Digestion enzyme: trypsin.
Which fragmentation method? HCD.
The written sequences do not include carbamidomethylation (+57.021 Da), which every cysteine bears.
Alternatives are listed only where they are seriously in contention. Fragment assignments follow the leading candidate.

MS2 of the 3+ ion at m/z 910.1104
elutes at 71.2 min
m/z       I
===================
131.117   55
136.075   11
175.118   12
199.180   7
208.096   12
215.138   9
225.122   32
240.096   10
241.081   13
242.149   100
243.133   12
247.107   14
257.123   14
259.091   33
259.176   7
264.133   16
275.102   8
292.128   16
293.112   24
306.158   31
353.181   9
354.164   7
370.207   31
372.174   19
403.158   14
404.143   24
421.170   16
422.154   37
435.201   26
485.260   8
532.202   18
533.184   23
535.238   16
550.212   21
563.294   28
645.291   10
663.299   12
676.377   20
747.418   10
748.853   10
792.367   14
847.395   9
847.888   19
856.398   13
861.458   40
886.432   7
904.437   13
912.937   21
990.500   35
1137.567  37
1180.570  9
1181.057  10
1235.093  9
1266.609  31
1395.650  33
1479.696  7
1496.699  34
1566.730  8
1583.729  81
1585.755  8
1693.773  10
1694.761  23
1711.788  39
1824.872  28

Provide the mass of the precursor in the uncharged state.
A neutral mass of 2727.309 Da follows from (m/z − 1.00728) × 3.

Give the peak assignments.
242.149 = b2+; 1583.729 = y13+; 861.458 = y7+; 1711.788 = y14+; 422.154 = int(YEE); 1137.567 = y9+; 990.500 = y8+; 1496.699 = y12+; 1395.650 = y11+; 259.091 = int(EE); 225.122 = b2-NH3+; 1266.609 = y10+; 370.207 = b3+; 306.158 = y2+; 1824.872 = y15+; 563.294 = y4+; 435.201 = y3+; 404.143 = int(YEE-H2O); 293.112 = int(YE); 1694.761 = y14-NH3+; 912.937 = y15++; 550.212 = int(QYEE); 676.377 = y5+; 847.888 = y14-NH3++; 372.174 = int(EEI); 535.238 = int(YEEI); 264.133 = int(QY-CO); 421.170 = int(QYE); 292.128 = int(QY); 403.158 = int(QYE-H2O); 792.367 = y13++; 257.123 = int(QQ); 856.398 = y14++; 904.437 = b7+; 241.081 = int(EE-H2O); 175.118 = y1+; 243.133 = int(EI); 136.075 = Y immonium; 747.418 = y6+; 1693.773 = y14-H2O+; 748.853 = y12++; 645.291 = b5-NH3+; 847.395 = y14-H2O++; 215.138 = int(EI-CO); 353.181 = b3-NH3+; 275.102 = int(YE-H2O); 485.260 = int(EEII); 354.164 = int(EEI-H2O); 886.432 = b7-H2O+

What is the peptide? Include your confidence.
LQQYEEIIQSTEEFENALKEMR
Confidence: 0.99
Other candidates: none in contention

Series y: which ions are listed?
y1, y2, y3, y4, y5, y6, y7, y8, y9, y10, y11, y12, y13, y14 and y15.

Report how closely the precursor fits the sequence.
The error is +1.2 ppm, given a calculated m/z of 910.1093.